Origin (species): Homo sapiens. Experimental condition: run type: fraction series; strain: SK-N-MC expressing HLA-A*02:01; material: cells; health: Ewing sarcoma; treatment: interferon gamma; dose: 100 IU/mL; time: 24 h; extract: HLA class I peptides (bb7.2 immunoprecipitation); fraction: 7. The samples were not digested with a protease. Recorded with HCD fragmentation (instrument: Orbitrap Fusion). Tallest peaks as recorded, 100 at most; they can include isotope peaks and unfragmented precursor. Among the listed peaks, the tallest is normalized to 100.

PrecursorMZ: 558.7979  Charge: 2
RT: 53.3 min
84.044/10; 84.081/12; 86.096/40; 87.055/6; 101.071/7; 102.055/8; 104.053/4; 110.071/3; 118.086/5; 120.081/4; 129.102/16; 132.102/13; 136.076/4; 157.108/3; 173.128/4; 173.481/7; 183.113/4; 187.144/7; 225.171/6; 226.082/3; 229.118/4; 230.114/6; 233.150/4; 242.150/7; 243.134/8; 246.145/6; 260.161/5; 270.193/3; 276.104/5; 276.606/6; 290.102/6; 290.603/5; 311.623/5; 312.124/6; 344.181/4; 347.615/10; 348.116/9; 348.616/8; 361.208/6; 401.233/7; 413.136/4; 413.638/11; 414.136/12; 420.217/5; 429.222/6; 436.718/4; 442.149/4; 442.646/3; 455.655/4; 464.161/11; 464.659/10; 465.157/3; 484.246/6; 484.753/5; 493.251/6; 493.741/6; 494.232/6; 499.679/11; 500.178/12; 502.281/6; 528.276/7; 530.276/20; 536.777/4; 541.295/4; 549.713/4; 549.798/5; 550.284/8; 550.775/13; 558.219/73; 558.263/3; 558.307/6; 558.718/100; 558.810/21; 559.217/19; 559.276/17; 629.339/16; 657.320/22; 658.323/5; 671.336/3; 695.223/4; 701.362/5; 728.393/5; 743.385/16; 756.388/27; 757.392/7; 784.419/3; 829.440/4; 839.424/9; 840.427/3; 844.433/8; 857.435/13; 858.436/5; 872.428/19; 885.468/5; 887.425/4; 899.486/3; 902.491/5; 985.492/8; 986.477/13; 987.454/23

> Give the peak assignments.
132.102 (y1 +L), 260.161 (y2 +Q), 361.208 (y3 +T), 270.193 (b2 +RL), 528.276 (b4 +EE), 657.320 (b5 +E), 756.388 (b6 +V), 857.435 (b7 +T), 429.222 (b7++), 985.492 (b8 +Q), 493.251 (b8++), 242.150 (y2-H2O), 243.134 (y2-NH3), 344.181 (y3-NH3), 839.424 (b7-H2O), 420.217 (b7-H2O++), 484.246 (b8-H2O++), 728.393 (a6), 829.440 (a7), 549.798 (p-H2O++), 550.284 (p-NH3++), 84.044 (Imm-E-H2O), 86.096 (Imm-L/I), 101.071 (Imm-Q), 102.055 (Imm-E), 658.323 (b5 13C), 757.392 (b6 13C), 840.427 (b7-H2O 13C), 858.436 (b7 13C)

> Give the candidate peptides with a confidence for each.
RLEEEVTQL, probability 0.99

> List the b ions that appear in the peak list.
b2, b4, b5, b6, b7 and b8.